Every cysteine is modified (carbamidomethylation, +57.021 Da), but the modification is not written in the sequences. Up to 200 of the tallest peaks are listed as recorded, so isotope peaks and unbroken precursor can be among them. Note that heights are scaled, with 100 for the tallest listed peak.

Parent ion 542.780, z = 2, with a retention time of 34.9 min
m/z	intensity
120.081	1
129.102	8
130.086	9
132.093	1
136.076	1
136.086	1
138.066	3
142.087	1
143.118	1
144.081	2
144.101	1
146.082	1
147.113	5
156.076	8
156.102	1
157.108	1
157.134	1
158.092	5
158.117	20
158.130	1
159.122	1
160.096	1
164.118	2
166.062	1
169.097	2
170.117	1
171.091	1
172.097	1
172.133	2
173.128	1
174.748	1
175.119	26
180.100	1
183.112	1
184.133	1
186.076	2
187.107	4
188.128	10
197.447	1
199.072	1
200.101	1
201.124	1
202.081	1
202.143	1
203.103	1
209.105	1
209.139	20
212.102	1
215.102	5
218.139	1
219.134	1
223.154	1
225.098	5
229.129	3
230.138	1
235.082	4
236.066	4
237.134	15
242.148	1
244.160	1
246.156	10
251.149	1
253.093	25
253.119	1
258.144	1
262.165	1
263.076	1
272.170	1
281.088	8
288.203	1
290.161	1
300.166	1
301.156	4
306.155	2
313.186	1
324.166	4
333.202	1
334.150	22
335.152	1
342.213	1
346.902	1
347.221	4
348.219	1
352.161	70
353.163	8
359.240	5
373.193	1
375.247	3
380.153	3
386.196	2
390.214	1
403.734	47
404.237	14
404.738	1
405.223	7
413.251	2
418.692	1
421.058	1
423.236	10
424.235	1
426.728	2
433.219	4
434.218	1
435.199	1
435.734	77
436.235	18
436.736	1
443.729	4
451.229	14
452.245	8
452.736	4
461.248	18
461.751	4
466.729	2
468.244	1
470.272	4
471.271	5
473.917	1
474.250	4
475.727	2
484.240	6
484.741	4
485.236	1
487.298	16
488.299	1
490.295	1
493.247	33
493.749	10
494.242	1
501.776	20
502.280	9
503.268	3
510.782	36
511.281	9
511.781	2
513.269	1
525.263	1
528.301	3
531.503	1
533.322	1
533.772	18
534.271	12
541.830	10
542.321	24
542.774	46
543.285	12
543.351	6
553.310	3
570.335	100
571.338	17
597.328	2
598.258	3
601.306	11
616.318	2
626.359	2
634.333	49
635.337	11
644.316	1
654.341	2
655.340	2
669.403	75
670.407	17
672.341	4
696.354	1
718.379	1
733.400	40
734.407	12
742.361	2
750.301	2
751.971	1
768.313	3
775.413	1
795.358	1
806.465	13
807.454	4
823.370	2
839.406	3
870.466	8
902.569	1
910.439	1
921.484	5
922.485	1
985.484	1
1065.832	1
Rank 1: VDHVM[+15.9949]QLAR [secure]
Chemical formula: C45H77N15O14S
Monoisotopic mass: 1083.5495 Da
Intensity explained: 71%
Backbone bonds with an ion: 8 of 8
Precursor neutral mass: 1083.545 Da
Stretches of unproven order: none
Interpreted peaks: 570.335 = y5-CH4SO, 435.734 = y7++, 669.403 = y6-CH4SO, 352.161 = b3, 634.333 = y5, 403.734 = y7-CH4SO++, 733.400 = y6, 510.782 = precursor-CH4SO++, 493.247 = y8++, 175.119 = y1, 253.093 = int. DH, 334.150 = b3-H2O, 209.139 = int. HV-CO, 533.772 = precursor-H2O++, 436.235 = y7++ isotope, 461.248 = y8-CH4SO++, 571.338 = y5-CH4SO isotope, 670.407 = y6-CH4SO isotope, 487.298 = y4, 237.134 = int. HV, 404.237 = y7-CH4SO++ isotope, 451.229 = b4, 806.465 = y7-CH4SO, 734.407 = y6 isotope, 534.271 = precursor-H2O++ isotope, 635.337 = y5 isotope, 246.156 = y2, 423.236 = a4, 493.749 = y8++ isotope, 511.281 = precursor-CH4SO++ isotope, 353.163 = b3 isotope, 870.466 = y7, 484.240 = y8-H2O++, 158.092 = y1-NH3, 215.102 = b2, 225.098 = int. DH-CO, 359.240 = y3, 921.484 = y8-CH4SO, 484.741 = y8-H2O++ isotope, 461.751 = y8-CH4SO++ isotope, 433.219 = b4-H2O, 187.107 = a2, 324.166 = a3, 470.272 = y4-NH3, 839.406 = b7, 229.129 = y2-NH3, 598.258 = b5, 511.781 = precursor-CH4SO++ 2nd isotope, 436.736 = y7++ 2nd isotope, 335.152 = b3-H2O isotope, 342.213 = y3-NH3, 922.485 = y8-CH4SO isotope, 985.484 = y8, 910.439 = b8, 488.299 = y4 isotope, 242.148 = int. QL, 775.413 = b7-CH4SO, 424.235 = a4 isotope, 434.218 = b4-H2O isotope, 157.108 = y1-H2O, 313.186 = int. QLA, 404.738 = y7-CH4SO++ 2nd isotope

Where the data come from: The sample was obtained from Homo sapiens. Sample details: run type: fraction series; strain: HEK293; material: cells; dose: 250 µg peptide; fraction: 06. Enzymatic digestion was performed using trypsin. MS/MS fragmentation: HCD.